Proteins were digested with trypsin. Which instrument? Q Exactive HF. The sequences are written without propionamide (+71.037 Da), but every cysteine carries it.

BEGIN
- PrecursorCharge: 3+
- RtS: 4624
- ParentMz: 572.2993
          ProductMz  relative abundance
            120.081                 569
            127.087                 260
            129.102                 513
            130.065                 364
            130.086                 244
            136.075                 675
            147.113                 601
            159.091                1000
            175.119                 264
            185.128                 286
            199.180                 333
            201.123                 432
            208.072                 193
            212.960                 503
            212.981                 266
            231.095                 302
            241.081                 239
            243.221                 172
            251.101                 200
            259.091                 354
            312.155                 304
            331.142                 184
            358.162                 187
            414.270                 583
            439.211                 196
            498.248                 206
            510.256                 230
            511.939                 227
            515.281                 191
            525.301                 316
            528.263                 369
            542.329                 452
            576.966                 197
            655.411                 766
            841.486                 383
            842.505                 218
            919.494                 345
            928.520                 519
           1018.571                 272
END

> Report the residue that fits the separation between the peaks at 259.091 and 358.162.
The spacing comes out at 99.071. That corresponds to valine (V), residue mass 99.068.

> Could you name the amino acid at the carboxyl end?
K, lysine.

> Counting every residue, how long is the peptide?
Peptide length = 15 residues.

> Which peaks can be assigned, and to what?
y1-18	129.102
y1-17	130.086
y1	147.113
immonium W	159.091
a2	231.095
b2-18	241.081
b2	259.091
AMQ internal	331.142
b3	358.162
y4	414.270
b4-18	439.211
b5-18	510.256
y5-17	525.301
b5	528.263
y5	542.329
y6	655.411
y7	841.486
y8	928.520

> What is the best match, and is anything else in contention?
EEVVAMQSWLQGPLK (prob. 99%)